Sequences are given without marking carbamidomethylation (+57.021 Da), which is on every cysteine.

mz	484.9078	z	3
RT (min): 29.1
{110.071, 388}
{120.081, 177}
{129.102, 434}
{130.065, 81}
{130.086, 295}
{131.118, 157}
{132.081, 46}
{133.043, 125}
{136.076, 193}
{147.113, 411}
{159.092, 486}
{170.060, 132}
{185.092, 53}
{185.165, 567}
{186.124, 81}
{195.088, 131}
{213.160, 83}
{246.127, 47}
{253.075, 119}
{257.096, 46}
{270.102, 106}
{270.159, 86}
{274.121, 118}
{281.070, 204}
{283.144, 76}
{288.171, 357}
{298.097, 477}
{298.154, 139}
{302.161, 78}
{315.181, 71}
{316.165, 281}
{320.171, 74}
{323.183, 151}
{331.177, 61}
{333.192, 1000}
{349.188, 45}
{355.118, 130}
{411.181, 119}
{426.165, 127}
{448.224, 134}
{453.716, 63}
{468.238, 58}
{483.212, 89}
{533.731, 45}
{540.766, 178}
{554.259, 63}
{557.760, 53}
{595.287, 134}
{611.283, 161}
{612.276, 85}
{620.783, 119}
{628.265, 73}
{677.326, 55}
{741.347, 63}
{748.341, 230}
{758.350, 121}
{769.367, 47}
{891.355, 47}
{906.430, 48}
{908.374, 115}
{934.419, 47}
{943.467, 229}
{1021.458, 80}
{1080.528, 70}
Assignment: VLCHGKYFDWK
Probability: 99%
PTMs: only the fixed ones
Calculated mass: 1451.7020 Da
Explained intensity: 71%
Bonds covered: 9 of 10
Measured neutral mass: 1451.702 Da
Order taken from the database: G5-K6
What each peak is: 110.071 -> imm H | 120.081 -> imm F | 129.102 -> y1-H2O | 130.086 -> y1-NH3 | 133.043 -> imm C(cam) | 136.076 -> imm Y | 147.113 -> y1 | 159.092 -> imm W | 185.165 -> a2 | 186.124 -> int GK | 195.088 -> int HG | 213.160 -> b2 | 246.127 -> int LC-CO | 270.102 -> int CH-CO | 274.121 -> int LC | 298.097 -> int CH | 315.181 -> y2-H2O | 316.165 -> y2-NH3 | 323.183 -> int HGK | 333.192 -> y2 | 349.188 -> int GKY | 355.118 -> int CHG | 411.181 -> int LCH | 426.165 -> int YFD | 448.224 -> y3 | 483.212 -> int CHGK | 540.766 -> y8^2+ | 554.259 -> int KYFD | 595.287 -> y4 | 620.783 -> y9^2+ | 677.326 -> y10^2+ | 758.350 -> y5 | 943.467 -> y7 | 1080.528 -> y8

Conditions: Sample details: run type: standard. These are HCD spectra. These are synthetic peptides, not a digest.